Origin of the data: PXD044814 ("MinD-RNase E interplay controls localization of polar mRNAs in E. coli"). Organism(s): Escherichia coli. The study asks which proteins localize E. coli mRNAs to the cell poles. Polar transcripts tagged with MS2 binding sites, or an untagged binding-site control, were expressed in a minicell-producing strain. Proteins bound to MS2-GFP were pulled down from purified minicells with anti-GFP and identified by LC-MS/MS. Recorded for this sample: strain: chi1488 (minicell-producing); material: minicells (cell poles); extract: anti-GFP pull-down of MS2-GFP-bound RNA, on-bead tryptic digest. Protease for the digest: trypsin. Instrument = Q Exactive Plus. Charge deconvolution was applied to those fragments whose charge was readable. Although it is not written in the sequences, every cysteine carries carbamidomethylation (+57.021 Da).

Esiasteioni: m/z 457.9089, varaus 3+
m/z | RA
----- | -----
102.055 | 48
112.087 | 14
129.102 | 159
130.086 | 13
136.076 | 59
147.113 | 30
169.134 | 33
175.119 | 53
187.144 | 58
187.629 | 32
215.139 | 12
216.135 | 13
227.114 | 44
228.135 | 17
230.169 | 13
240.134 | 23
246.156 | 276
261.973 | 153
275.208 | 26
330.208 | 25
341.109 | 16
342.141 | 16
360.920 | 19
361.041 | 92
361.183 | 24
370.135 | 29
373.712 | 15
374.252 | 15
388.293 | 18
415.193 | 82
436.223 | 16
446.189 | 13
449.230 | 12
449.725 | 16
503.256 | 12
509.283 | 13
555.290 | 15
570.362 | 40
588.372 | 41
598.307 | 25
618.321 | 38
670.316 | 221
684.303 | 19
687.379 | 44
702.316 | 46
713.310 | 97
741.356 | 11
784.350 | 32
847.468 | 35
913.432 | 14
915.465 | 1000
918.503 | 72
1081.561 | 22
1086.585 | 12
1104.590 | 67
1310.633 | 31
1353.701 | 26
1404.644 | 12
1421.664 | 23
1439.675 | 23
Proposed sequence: (+42.01)-MTYM(+15.99)KLTAAKR
Conf.: 0.45
Close rivals: (+42.01)-M(+15.99)TYMKLTAAKR 0.40; something unlisted 0.15
From protein: Putative protein YmiB (ymiB, C1P5Z9)
Residues: 1-11
Organism: Escherichia coli
Measured neutral mass: 1370.705 Da
Identified fragments for the first candidate:
| m/z | ion |
|---|---|
| 112.087 | imm(R-NH3) |
| 136.076 | imm(Y) |
| 175.119 | y1 |
| 187.629 | y3++ |
| 330.208 | y6++ |
| 374.252 | y3 |
| 713.310 | b5 |